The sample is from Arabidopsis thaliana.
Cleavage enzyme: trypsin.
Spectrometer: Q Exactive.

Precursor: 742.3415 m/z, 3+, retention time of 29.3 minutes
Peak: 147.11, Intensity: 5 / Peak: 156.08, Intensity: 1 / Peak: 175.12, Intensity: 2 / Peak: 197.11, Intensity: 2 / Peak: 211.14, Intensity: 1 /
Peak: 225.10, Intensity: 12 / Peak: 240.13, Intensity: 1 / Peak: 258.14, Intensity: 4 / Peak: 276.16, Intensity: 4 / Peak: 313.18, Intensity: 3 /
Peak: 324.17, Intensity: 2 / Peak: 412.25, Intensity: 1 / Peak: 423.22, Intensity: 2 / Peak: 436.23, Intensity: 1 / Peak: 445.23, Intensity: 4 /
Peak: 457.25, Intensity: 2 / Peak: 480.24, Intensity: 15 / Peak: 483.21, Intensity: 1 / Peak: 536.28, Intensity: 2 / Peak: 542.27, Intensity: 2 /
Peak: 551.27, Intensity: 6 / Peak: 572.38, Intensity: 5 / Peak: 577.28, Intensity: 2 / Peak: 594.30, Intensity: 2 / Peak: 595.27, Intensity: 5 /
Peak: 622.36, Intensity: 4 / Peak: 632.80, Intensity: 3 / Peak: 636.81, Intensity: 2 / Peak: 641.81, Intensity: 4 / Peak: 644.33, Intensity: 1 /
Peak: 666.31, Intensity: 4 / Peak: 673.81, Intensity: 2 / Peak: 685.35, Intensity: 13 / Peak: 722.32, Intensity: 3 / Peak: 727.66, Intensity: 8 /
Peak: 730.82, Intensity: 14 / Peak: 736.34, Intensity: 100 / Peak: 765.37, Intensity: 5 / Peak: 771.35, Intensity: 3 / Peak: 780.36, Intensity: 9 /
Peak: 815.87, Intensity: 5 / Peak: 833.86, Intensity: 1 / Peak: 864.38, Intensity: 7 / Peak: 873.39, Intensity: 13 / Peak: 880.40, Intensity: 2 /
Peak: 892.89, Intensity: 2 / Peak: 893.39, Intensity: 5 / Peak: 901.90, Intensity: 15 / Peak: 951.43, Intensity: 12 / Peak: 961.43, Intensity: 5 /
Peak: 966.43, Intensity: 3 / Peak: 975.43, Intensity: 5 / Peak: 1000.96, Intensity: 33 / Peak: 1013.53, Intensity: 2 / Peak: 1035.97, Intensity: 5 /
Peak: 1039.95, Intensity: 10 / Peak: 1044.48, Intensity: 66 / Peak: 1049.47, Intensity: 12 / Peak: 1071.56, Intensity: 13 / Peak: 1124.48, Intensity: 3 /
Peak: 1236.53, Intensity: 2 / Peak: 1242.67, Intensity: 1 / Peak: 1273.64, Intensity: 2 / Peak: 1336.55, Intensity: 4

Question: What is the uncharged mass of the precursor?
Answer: It is 2224.003 Da, since (m/z − 1.00728) × 3 gives that value.

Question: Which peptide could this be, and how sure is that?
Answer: HSVNRPPTPDEDDVADGFEK
Estimated confidence: confident

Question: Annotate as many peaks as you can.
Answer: 147.11 is y1; 225.10 is b2; 258.14 is y2-H2O; 276.16 is y2; 324.17 is b3; 423.22 is y3; 436.23 is b8-H2O²⁺; 445.23 is b8²⁺; 457.25 is internal-SVNR; 480.24 is y4; 542.27 is b10-H2O²⁺; 551.27 is b10²⁺; 577.28 is b5-NH3; 594.30 is b5; 595.27 is y5; 666.31 is y6; 730.82 is b13²⁺; 736.34 is p-H2O³⁺; 765.37 is y7; 771.35 is b14-H2O²⁺; 780.36 is b14²⁺; 815.87 is b15²⁺; 864.38 is b16-H2O²⁺; 873.39 is b16²⁺; 880.40 is y8; 892.89 is b17-H2O²⁺; 893.39 is b17-NH3²⁺; 901.90 is b17²⁺; 951.43 is y17²⁺; 966.43 is b18-H2O²⁺; 975.43 is b18²⁺; 1000.96 is y18²⁺; 1035.97 is y19-NH3²⁺; 1039.95 is b19²⁺; 1044.48 is y19²⁺; 1124.48 is y10; 1336.55 is y12

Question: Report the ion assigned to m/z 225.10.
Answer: That's b2 at m/z 225.10, in other words the first 2 residues (HS), charge 1+.